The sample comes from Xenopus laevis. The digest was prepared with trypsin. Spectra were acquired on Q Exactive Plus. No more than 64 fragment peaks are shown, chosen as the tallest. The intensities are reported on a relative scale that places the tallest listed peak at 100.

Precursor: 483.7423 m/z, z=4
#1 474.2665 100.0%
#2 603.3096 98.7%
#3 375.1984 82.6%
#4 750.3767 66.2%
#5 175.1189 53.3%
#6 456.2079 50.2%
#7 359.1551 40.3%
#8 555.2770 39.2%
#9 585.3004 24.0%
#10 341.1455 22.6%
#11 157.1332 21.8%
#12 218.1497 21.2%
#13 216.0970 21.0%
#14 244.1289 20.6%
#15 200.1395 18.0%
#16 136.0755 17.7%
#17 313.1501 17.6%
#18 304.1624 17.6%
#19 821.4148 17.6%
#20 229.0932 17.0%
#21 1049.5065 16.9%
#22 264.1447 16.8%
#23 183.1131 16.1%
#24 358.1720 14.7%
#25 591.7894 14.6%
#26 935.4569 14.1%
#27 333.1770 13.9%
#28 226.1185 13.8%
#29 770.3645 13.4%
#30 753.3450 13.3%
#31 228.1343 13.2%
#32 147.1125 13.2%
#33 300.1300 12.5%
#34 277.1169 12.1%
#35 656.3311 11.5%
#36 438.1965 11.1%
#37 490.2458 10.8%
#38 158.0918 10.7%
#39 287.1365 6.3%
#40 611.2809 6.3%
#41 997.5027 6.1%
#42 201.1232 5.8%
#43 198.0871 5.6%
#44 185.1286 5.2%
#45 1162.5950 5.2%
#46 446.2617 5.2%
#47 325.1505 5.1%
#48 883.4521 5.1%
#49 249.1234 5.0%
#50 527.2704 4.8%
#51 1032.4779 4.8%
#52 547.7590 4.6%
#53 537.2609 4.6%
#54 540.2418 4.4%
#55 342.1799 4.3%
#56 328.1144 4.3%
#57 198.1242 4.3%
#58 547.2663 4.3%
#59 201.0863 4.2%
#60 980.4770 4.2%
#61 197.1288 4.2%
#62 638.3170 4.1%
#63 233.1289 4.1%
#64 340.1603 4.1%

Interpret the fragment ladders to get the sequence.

The precursor is at m/z 483.7423, its charge is 4+, and its neutral mass is 1930.940 Da.

Starting from water plus a proton (19.018), the y series reads from the C-terminus:
y1 175.1189: +156.1011 = R
y2 304.1624: +129.0435 = E
y3 375.1984: +71.0360 = A
y4 474.2665: +99.0681 = V
y5 603.3096: +129.0431 = E
y6 750.3767: +147.0671 = F
y7 821.4148: +71.0381 = A
y8 935.4569: +114.0421 = N
y9 1049.5065: +114.0496 = N
y10 1162.5950: +113.0885 = L/I
Spacing between the final y ion and MH+: 769.35 = a stretch that the mass alone does not identify

b ions, from the N-terminus, starting at a proton (1.007):
b2 244.1289: +243.1216 = maybe D + K, or R + S; order not shown
b3 359.1551: +115.0262 = D
b4 456.2079: +97.0528 = P
b5 555.2770: +99.0691 = V
b6 656.3311: +101.0541 = T
b7 770.3645: +114.0334 = N
b8 883.4521: +113.0876 = L/I
b9 997.5027: +114.0506 = N

These steps get as far as {243.1216}DPVTNLNNAFEVAER, leaving the gaps open. L is written for L/I.

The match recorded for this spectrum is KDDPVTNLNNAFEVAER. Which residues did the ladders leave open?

KD weighs 243.122, for the gap of 243.1216.
Calculated mass 1930.938 Da; observed 1930.940 Da.

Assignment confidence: near certain
Explained peaks: y1-NH3 = 158.0918; y1 = 175.1189; internal VT-H2O = 183.1131; internal PV = 197.1288; internal TN-H2O = 198.0871; internal NL-CO = 200.1395; internal AE = 201.0863; internal VT = 201.1232; internal TN = 216.0970; b2-H2O = 226.1185; internal NL = 228.1343; internal NN = 229.0932; b2 = 244.1289; internal FE-CO = 249.1234; internal FE = 277.1169; y2-NH3 = 287.1365; internal NNA = 300.1300; y2 = 304.1624; internal DDP = 328.1144; b3-H2O = 341.1455; internal NLN = 342.1799; y3-NH3 = 358.1720; b3 = 359.1551; y3 = 375.1984; b4-H2O = 438.1965; b4 = 456.2079; y4 = 474.2665; b9-H2O^2+ = 490.2458; b5-H2O = 537.2609; b10-H2O^2+ = 547.2663; b10-NH3^2+ = 547.7590; b5 = 555.2770; y5-H2O = 585.3004; b11^2+ = 591.7894; y5 = 603.3096; b6-H2O = 638.3170; b6 = 656.3311; y6 = 750.3767; b7-NH3 = 753.3450; b7 = 770.3645; y7 = 821.4148; b8 = 883.4521; y8 = 935.4569; b9-NH3 = 980.4770; b9 = 997.5027; y9-NH3 = 1032.4779; y9 = 1049.5065; y10 = 1162.5950